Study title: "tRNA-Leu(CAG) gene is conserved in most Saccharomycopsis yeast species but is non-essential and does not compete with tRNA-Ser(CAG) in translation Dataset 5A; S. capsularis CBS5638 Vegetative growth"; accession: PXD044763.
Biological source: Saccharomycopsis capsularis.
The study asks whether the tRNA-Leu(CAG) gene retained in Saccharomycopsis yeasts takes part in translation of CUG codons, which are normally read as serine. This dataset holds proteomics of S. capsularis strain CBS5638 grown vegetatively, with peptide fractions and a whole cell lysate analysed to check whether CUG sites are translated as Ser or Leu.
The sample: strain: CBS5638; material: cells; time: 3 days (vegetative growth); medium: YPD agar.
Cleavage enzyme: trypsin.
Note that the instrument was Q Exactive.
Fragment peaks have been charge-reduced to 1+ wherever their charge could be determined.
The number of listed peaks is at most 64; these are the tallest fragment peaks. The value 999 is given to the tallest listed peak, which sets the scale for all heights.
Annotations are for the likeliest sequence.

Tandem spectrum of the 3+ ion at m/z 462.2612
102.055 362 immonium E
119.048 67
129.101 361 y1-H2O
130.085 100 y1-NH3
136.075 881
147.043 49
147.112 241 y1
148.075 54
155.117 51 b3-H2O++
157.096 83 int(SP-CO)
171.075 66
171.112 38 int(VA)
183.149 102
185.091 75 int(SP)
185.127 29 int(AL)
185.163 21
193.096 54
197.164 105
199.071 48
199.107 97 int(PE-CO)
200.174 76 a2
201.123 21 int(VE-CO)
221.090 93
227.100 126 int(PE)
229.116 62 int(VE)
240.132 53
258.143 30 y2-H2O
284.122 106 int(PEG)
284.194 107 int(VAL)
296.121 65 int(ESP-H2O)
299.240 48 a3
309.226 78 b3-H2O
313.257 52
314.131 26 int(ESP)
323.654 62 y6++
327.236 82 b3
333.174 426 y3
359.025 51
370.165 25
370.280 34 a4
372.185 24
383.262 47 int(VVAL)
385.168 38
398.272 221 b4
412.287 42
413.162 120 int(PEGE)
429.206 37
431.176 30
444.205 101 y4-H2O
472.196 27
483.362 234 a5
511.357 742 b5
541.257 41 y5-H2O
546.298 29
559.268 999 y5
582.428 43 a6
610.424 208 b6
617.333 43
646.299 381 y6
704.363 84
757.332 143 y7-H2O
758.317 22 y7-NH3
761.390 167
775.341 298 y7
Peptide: KVVALVESPEGEK (very strong, 99%)
Chemical formula: C61H105N15O21
Calculated monoisotopic mass: 1383.7609 Da
Precursor error: +0.6 ppm
Explained intensity: 74%
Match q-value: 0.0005
Precursor neutral mass: 1383.762 Da